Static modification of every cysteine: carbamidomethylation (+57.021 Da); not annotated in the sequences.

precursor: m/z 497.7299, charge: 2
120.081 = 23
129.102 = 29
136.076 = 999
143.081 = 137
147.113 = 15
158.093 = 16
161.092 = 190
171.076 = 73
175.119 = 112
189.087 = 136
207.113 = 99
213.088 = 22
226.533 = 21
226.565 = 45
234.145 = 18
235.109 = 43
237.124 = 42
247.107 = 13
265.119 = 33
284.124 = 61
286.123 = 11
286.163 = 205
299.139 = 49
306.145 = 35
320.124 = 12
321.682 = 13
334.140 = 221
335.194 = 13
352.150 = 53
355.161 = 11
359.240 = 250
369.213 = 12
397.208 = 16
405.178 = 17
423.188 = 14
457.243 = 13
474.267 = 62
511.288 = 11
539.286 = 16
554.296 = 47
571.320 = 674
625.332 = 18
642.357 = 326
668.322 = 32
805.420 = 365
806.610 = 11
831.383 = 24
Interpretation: YYEGFTSK
Confidence: 0.99
Close rivals: none close
Formula: C47H63N9O15
Calculated monoisotopic mass: 993.4444 Da
Explained intensity: 32%
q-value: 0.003
Protein: AAA-ATPase-like domain-containing protein (Ferpe_1723, H9UE36)
Location: 499-506
Observed mass: 993.445 Da
Order not fixed by the main ion series: G4-F5
Labelled peaks:
immonium F	120.081
y(1)-H2O	129.102
immonium Y	136.076
y(1)	147.113
y(2)	234.145
a(2)	299.139
internal-GFT	306.145
internal-EGF	334.140
y(3)	335.194
y(5)	539.286
y(6)	668.322
y(7)	831.383

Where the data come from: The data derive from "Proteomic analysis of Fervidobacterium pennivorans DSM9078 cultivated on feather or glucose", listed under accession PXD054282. Biological source: Fervidobacterium pennivorans DSM 9078. Conditions of this sample: strain: DSM 9078; genome: CP003260. Proteins were subjected to digestion with trypsin. Instrument = Orbitrap Exploris 480.